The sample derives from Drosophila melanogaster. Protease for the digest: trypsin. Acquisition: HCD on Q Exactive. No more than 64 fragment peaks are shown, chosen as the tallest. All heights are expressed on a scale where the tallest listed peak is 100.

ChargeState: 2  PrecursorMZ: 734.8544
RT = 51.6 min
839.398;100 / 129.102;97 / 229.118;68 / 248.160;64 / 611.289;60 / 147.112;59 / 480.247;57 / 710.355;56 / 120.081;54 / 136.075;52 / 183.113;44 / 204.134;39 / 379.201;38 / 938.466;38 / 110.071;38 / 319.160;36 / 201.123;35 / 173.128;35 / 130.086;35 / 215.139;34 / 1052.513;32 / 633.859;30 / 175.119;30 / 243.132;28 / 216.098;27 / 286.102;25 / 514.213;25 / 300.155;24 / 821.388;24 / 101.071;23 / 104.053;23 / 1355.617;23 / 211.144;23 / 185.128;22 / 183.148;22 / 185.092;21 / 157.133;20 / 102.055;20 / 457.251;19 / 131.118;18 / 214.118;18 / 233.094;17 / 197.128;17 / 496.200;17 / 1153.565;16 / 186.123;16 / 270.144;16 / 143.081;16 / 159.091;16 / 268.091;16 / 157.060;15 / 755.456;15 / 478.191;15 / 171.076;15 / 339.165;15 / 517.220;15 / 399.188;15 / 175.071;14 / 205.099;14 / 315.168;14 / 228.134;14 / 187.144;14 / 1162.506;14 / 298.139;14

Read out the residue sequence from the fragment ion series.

Given a precursor m/z of 734.8544 and a charge of 2+, the neutral mass equals 1467.694 Da.

y series, read from the C-terminus, starting from water plus a proton (19.018):
y1 147.112: +128.094 = K
y2 248.160: +101.048 = T
y3 379.201: +131.041 = M
y4 480.247: +101.046 = T
y5 611.289: +131.042 = M
y6 710.355: +99.066 = V
y7 839.398: +129.043 = E
y8 938.466: +99.068 = V
y9 1052.513: +114.047 = N
y10 1153.565: +101.052 = T
y12 1355.617: +202.052 = a mass that would fit D + S
What is left from the last y ion to MH+: 113.08 = L/I

The steps fix L<gap 202.052>TNVEVMTMTK, where a mass stands for residues that they leave open. I and L are not distinguished.

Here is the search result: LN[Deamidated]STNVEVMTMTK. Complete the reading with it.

202.052: N[Deamidated]S, 202.059 by calculation
The whole peptide comes to 1467.695 Da, against 1467.694 measured.

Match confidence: near certain, 99%
Ion assignments:
imm E	102.055
imm M	104.053
y1-18	129.102
y1-17	130.086
y1	147.112
internal NV-28	186.123
a2	201.123
internal MT-28	205.099
internal NV	214.118
internal TN	216.098
b2	229.118
internal MT	233.094
y2	248.160
b3-18	298.139
internal TNV	315.168
y3	379.201
b4-18	399.188
y4	480.247
b5-17	514.213
y5	611.289
y6	710.355
y7-18	821.388
y7	839.398
y8	938.466
y9	1052.513
y10	1153.565
y12	1355.617